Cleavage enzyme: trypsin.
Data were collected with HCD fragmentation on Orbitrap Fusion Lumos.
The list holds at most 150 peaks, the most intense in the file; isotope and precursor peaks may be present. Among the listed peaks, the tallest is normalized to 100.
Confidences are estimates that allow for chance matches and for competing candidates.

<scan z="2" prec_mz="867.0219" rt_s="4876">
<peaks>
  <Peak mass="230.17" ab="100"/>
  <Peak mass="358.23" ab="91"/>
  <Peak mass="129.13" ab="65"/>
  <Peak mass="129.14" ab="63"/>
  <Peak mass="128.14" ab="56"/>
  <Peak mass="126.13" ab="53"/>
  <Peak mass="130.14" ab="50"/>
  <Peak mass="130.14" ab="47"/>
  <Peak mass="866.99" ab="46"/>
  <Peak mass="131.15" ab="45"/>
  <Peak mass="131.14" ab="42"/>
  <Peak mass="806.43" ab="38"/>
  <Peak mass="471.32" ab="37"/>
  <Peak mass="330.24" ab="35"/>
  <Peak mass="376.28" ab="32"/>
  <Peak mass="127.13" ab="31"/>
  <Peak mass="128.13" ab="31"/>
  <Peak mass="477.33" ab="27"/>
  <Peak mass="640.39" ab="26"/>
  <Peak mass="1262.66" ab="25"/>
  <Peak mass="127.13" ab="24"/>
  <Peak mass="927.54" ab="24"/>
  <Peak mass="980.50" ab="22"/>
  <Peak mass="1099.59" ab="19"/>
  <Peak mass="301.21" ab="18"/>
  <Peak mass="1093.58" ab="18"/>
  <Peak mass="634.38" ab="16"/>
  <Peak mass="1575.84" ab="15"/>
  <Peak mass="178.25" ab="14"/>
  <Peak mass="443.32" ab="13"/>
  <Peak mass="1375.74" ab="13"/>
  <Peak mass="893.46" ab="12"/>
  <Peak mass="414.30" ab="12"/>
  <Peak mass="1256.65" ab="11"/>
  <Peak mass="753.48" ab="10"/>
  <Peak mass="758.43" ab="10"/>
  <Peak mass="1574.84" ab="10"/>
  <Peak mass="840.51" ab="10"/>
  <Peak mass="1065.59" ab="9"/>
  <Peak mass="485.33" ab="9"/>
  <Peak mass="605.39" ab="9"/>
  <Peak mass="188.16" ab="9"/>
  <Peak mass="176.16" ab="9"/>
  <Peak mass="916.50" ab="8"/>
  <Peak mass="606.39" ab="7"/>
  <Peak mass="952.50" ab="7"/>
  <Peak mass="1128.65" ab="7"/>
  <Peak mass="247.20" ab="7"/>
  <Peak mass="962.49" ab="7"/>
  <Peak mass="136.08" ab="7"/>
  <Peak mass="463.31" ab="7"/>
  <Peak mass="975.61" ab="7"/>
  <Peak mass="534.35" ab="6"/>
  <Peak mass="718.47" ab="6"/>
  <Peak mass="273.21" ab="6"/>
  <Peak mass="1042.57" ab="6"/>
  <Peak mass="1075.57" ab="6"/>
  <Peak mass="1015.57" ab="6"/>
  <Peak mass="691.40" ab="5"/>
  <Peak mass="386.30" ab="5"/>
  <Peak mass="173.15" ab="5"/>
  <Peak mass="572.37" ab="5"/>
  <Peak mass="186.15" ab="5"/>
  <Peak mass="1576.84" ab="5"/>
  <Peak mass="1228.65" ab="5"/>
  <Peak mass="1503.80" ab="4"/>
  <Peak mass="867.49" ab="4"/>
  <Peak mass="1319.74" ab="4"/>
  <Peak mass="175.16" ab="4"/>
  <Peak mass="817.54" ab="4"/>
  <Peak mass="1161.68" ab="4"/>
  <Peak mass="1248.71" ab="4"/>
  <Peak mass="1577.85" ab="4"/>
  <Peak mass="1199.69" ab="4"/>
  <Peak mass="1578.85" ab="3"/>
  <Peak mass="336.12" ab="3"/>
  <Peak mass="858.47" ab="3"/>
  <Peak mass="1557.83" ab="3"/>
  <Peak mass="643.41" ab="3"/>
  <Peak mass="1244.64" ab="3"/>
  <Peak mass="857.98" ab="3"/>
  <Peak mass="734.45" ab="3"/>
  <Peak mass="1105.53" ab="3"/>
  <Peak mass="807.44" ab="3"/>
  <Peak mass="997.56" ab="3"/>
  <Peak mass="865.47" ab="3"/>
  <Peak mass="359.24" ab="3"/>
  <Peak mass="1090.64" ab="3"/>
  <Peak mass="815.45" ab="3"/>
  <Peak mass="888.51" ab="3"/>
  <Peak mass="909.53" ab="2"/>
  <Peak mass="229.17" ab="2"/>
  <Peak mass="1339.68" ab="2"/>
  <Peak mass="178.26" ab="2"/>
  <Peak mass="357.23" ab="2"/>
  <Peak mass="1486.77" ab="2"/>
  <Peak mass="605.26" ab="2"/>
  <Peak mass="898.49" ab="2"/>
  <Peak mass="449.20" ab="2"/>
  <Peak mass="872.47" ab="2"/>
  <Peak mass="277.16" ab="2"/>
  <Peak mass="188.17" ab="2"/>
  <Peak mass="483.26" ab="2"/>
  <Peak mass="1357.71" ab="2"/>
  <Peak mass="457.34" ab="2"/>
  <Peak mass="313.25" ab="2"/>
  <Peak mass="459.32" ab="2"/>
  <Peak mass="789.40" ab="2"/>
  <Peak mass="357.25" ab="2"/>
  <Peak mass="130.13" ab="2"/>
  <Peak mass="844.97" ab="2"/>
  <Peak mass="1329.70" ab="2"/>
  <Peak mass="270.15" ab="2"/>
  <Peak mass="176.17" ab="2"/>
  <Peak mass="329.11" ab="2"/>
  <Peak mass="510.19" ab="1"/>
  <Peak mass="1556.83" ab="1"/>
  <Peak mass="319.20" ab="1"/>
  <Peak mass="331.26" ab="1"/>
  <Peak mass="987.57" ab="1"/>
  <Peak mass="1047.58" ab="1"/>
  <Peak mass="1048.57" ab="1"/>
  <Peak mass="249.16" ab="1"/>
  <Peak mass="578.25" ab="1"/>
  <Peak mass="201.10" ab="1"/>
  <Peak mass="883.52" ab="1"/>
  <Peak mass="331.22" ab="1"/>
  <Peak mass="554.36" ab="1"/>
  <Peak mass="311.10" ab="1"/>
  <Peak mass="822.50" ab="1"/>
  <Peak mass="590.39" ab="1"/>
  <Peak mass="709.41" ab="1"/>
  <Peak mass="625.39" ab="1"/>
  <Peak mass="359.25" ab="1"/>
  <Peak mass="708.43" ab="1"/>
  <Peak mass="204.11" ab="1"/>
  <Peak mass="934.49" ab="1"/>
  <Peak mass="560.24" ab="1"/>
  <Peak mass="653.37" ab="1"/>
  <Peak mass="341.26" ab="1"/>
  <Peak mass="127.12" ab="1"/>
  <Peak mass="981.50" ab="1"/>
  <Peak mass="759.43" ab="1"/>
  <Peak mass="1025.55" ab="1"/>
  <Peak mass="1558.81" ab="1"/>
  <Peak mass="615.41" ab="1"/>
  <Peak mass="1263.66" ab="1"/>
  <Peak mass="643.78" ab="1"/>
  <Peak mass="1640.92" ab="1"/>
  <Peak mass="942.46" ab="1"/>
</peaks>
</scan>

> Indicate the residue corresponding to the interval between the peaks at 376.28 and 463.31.
Observed difference: 87.03. Matching residue: serine (S). Residue mass: 87.03.

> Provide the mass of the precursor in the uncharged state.
1732.029 Da [(m/z − 1.00728) × 2].

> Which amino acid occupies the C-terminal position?
K = lysine.

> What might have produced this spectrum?
1. (tmt)-AIASADGTVIAASK(tmt) [secure, 99%]

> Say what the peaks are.
126.13	reporter ion
127.12	reporter ion
127.13	reporter ion
127.13	reporter ion
128.13	reporter ion
128.14	reporter ion
129.13	reporter ion
129.14	reporter ion
130.13	reporter ion
130.14	reporter ion
130.14	reporter ion
131.14	reporter ion
131.15	reporter ion
230.17	intact tag
273.21	a1
301.21	b1
359.25	y1-NH3
376.28	y1
386.30	a2
414.30	b2
457.34	a3
463.31	y2
485.33	b3
534.35	y3
554.36	b4-H2O
572.37	b4
605.39	y4
606.39	y4 M+1
615.41	a5
625.39	b5-H2O
643.41	b5
718.47	y5
758.43	b6
759.43	b6 M+1
815.45	b7
817.54	y6
888.51	a8
898.49	b8-H2O
916.50	b8
975.61	y8
987.57	a9
997.56	b9-H2O
1015.57	b9
1090.64	y9
1128.65	b10
1161.68	y10
1199.69	b11
1248.71	y11
1319.74	y12
Further peaks fit a co-eluting peptide: (tmt)-QIYGDSSLYTK(tmt), 2+, precursor 866.99. Ions: b2 471.32, y2 477.33, b3 634.38, y3 640.39, b4 691.40, y4 753.48, b5 806.43, y5 840.51, b6 893.46, y6 927.54, b7 980.50, y7 1042.57, b8 1093.58, y8 1099.59, b9 1256.65, y9 1262.66, y10 1375.74